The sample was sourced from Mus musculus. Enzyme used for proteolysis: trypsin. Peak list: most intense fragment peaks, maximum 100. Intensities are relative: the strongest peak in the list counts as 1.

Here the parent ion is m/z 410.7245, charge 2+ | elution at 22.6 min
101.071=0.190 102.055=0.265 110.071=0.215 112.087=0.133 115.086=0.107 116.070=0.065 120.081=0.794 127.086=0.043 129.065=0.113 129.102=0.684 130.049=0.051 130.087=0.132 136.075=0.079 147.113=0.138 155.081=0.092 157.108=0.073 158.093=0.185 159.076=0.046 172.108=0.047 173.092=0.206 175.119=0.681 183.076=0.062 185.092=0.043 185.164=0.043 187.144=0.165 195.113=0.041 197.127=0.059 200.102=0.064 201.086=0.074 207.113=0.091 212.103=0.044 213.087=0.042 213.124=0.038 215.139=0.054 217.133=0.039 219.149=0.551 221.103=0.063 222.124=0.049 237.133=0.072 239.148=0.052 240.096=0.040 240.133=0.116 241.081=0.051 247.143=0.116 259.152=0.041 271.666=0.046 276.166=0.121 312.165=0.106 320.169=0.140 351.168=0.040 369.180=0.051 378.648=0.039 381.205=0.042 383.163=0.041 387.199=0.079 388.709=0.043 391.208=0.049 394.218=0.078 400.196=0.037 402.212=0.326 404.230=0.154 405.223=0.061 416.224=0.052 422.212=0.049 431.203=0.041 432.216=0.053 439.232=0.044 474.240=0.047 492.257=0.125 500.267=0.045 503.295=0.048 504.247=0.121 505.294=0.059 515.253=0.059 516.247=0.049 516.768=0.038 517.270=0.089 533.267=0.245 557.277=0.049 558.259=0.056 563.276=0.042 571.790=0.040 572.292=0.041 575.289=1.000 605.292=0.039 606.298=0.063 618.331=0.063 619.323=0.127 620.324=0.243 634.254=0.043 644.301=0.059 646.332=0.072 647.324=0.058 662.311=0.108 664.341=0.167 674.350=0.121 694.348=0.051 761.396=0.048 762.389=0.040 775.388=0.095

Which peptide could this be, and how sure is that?
RFTSPGR - 99%

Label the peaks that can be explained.
112.087 → imm. R-NH3
120.081 → imm. F
157.108 → y1-H2O+
158.093 → y1-NH3+
175.119 → y1+
200.102 → y4-NH3++
312.165 → y3-NH3+
402.212 → precursor-NH3++
405.223 → b3+
416.224 → y4+
474.240 → b4-H2O+
492.257 → b4+
517.270 → y5+
646.332 → b6+
647.324 → y6-NH3+
664.341 → y6+